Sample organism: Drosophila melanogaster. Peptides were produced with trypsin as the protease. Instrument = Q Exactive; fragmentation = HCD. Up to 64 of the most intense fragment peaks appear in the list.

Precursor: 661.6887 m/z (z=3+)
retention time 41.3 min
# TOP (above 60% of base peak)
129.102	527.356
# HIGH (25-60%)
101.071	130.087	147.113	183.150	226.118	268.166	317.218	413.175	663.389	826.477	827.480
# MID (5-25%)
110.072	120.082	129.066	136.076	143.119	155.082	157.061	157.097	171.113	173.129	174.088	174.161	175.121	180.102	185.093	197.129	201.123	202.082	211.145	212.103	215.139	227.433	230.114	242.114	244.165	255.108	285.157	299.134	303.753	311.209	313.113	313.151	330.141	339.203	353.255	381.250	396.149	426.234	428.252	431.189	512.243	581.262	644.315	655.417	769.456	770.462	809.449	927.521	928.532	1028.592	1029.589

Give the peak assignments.
| m/z | ion |
|---|---|
| 101.071 | imm Q |
| 129.102 | y1-H2O |
| 130.087 | y1-NH3 |
| 147.113 | y1 |
| 174.088 | a2 |
| 202.082 | b2 |
| 226.118 | int(PGA) |
| 242.114 | int(SPG) |
| 268.166 | int(PIG) |
| 313.113 | b3-NH3 |
| 313.151 | int(SPGA) |
| 317.218 | y3 |
| 330.141 | b3 |
| 339.203 | int(PGAI) |
| 381.250 | int(PIGI) |
| 413.175 | b4-H2O |
| 431.189 | b4 |
| 512.243 | b5-H2O |
| 527.356 | y5 |
| 655.417 | y7 |
| 769.456 | y8 |
| 809.449 | y9-NH3 |
| 826.477 | y9 |
| 827.480 | y9 M+1 |
| 927.521 | y10 |
| 928.532 | y10 M+1 |

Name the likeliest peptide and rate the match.
NSQTVSPGAITTGNGAPIGIK
Match confidence: secure, 99%

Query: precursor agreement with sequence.
Calculated m/z 661.6884 implies an error of +0.5 ppm.

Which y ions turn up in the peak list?
y1, y3, y5, y7, y8, y9 and y10.

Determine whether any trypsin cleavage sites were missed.
Zero missed sites.

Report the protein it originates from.
Catalase (Cat, P17336), residues 16 to 36.